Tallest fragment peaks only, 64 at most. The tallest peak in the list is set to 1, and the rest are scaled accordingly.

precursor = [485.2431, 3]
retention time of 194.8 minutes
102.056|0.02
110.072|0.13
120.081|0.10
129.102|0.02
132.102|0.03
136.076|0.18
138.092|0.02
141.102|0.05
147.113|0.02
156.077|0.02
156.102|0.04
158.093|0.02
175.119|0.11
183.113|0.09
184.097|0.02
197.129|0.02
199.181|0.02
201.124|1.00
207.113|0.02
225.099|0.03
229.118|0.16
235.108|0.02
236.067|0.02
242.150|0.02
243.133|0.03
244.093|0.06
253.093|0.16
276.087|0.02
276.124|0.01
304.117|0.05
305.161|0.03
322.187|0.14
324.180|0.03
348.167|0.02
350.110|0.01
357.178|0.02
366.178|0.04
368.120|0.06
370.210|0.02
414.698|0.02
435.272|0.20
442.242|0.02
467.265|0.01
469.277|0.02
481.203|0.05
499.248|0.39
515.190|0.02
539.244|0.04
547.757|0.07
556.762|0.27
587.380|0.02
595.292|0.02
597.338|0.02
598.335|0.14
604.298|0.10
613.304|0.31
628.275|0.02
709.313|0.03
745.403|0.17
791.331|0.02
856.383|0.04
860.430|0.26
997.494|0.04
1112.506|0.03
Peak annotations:
| m/z | ion |
|---|---|
| 175.119 | y1 |
| 322.187 | y2 |
| 435.272 | y3 |
| 598.335 | y4 |
| 745.403 | y5 |
| 860.430 | y6 |
| 997.494 | y7 |
| 499.248 | y7++ |
| 556.762 | y8++ |
| 613.304 | y9++ |
| 229.118 | b2 |
| 709.313 | b6 |
| 856.383 | b7 |
| 158.093 | y1-NH3 |
| 305.161 | y2-NH3 |
| 547.757 | y8-H2O++ |
| 604.298 | y9-H2O++ |
| 201.124 | a2 |
| 225.099 | int. DH-CO |
| 253.093 | int. DH |
| 366.178 | int. IDH |
| 368.120 | int. DHD |
| 481.203 | int. IDHD |
| 515.190 | int. DHDF |
| 110.072 | imm(H) |
| 120.081 | imm(F) |
| 136.076 | imm(Y) |
What it could be:
  DLIDHDFYLFR 0.99
Modified residues: none
Error: +2.5 ppm
Precursor neutral mass: 1452.707 Da
Peptide ends: one end was not made by the enzyme

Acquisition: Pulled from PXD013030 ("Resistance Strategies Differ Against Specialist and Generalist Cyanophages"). Sample details: organism: Synechococcus; treatment: cyanophage infection. Digestion: trypsin. MS/MS on Q Exactive, fragmentation by HCD.